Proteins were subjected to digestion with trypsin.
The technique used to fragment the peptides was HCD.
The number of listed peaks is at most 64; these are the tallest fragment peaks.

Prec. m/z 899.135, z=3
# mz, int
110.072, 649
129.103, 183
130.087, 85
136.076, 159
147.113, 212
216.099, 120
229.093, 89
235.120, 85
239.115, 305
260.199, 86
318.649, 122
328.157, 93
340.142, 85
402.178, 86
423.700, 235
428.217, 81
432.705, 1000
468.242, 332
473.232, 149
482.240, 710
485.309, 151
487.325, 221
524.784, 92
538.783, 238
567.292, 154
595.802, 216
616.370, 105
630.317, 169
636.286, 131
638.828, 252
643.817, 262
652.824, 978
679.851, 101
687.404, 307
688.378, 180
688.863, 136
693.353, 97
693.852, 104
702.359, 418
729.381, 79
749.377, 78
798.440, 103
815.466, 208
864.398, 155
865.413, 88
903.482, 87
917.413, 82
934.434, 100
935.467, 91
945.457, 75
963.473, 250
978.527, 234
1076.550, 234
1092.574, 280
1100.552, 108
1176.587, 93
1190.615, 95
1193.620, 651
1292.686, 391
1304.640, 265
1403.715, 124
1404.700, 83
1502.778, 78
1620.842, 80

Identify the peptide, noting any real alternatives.
HTYPHLDVIGGNVVTNYQAENLIK
Probability correct: 99%

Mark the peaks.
{"110.072": "imm. H", "129.103": "y1-H2O", "130.087": "y1-NH3", "136.076": "imm. Y", "147.113": "y1", "216.099": "TN internal", "229.093": "GGN internal", "235.120": "PH internal", "239.115": "b2", "260.199": "y2", "318.649": "b5++", "402.178": "b3", "423.700": "b7-H2O++", "428.217": "AENL internal", "432.705": "b7++", "473.232": "b8-H2O++", "482.240": "b8++", "487.325": "y4", "538.783": "b9++", "567.292": "b10++", "595.802": "b11++", "616.370": "y5", "636.286": "b5", "643.817": "b12-H2O++", "652.824": "b12++", "687.404": "y6", "693.353": "b13-H2O++", "693.852": "b13-NH3++", "702.359": "b13++", "749.377": "b6", "798.440": "y7-NH3", "815.466": "y7", "864.398": "b7", "945.457": "b8-H2O", "963.473": "b8", "978.527": "y8", "1076.550": "b9", "1092.574": "y9", "1176.587": "y10-NH3", "1193.620": "y10", "1292.686": "y11", "1304.640": "b12", "1403.715": "b13", "1502.778": "b14"}

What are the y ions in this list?
y1, y2, y4, y5, y6, y7, y8, y9, y10 and y11.